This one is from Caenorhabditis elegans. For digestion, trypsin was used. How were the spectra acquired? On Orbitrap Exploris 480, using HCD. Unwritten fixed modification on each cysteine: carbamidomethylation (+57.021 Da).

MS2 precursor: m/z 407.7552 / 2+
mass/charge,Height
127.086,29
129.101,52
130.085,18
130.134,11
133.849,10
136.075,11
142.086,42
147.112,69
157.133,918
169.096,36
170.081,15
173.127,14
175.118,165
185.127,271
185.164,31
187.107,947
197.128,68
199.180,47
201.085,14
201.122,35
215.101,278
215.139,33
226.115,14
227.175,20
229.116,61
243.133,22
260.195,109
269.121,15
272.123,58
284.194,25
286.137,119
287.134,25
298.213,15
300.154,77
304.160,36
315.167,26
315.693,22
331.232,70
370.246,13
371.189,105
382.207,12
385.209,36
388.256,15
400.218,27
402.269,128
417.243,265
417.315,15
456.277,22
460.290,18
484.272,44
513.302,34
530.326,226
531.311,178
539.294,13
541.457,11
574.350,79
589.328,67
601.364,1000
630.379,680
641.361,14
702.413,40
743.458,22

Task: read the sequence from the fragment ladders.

The precursor has m/z 407.7552 and charge 2+, which gives a neutral mass of 813.496 Da.

Here is the y series, read from the C-terminus and starting from water plus a proton (19.018):
y1 147.112: +128.094 = K
y2 260.195: +113.083 = L/I
y3 331.232: +71.037 = A
y4 402.269: +71.037 = A
y5 531.311: +129.042 = E
y6 630.379: +99.068 = V
y7 743.458: +113.079 = L/I
Interval from the last y ion to the full peptide (MH+): 71.05 = A

b ions in order from the N-terminus, measured from a proton (1.007):
b2 185.127: +184.120 = a gap consistent with A + L/I
b3 284.194: +99.067 = V
b5 484.272: +200.078 = a gap consistent with A + E
The gap from the last b ion to the whole peptide (MH+, less water) is 312.22, which corresponds to tentatively R + R

The matched peptide reads AIVEAALK and has a calculated mass of 813.496 Da. These steps cannot tell L from I.

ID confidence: 0.99
Peaks accounted for:
129.101: y1-H2O
130.085: y1-NH3
147.112: y1
157.133: a2
185.127: b2
260.195: y2
272.123: int(EAA)
284.194: b3
300.154: int(VEA)
315.693: y6²⁺
331.232: y3
371.189: int(VEAA)
402.269: y4
456.277: a5
484.272: b5
513.302: y5-H2O
531.311: y5
630.379: y6
743.458: y7